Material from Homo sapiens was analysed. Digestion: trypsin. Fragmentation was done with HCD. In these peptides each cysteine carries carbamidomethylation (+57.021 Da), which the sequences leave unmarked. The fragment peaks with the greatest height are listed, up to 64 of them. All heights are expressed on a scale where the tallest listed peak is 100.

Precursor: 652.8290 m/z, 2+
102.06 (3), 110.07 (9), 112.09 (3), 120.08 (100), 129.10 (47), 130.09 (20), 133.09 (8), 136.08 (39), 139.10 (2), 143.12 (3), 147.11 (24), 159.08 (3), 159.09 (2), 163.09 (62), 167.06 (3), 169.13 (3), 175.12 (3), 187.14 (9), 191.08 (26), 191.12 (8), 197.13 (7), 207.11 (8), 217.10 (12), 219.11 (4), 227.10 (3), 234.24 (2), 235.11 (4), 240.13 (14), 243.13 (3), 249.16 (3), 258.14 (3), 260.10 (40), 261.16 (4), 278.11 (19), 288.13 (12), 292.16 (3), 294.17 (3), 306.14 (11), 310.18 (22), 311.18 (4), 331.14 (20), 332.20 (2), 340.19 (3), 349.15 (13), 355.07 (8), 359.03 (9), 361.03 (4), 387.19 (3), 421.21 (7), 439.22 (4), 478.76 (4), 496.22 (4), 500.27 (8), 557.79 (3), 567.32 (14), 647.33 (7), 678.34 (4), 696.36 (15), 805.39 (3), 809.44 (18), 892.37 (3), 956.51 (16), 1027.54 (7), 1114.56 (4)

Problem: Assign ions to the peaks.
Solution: Imm-F at 120.08 | a1+ at 163.09 | y1-H2O+ at 129.10 | b2-H2O+ at 260.10 | Imm-Y at 136.08 | b1+ at 191.08 | y1+ at 147.11 | y2+ at 310.18 | b3-H2O+ at 331.14 | y1-NH3+ at 130.09 | b2+ at 278.11 | y6+ at 809.44 | y7+ at 956.51 | y5+ at 696.36 | int. EK-H2O at 240.13 | y4+ at 567.32 | b3+ at 349.15 | int. SAF-H2O at 288.13 | int. SAF at 306.14 | int. LEKE at 500.27 | int. AF-CO at 191.12 | y3-H2O+ at 421.21 | y8+ at 1027.54 | int. AF at 219.11 | int. FL at 261.16 | y5-H2O+ at 678.34 | y3+ at 439.22 | y9+ at 1114.56 | y7++ at 478.76 | b4+ at 496.22 | int. EKE at 387.19 | int. LE at 243.13 | int. EK at 258.14 | int. SA at 159.08 | Imm-E at 102.06 | y9++ at 557.79 | int. AFL at 332.20

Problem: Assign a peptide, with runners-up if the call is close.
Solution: [Carbamyl]-FSAFLEKEYK
Confidence in the match: 99%

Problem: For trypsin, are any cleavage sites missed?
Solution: 1 altogether: after K7.

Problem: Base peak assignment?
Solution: m/z 120.08 represents Imm-F, namely the immonium ion of phenylalanine.

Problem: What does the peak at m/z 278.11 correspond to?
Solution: The signal at m/z 278.11 corresponds to b2+, namely the first 2 residues (FS), charge 1+.

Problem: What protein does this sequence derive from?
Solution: Glycogen phosphorylase, brain form (PYGB, P11216), residues 546 to 555.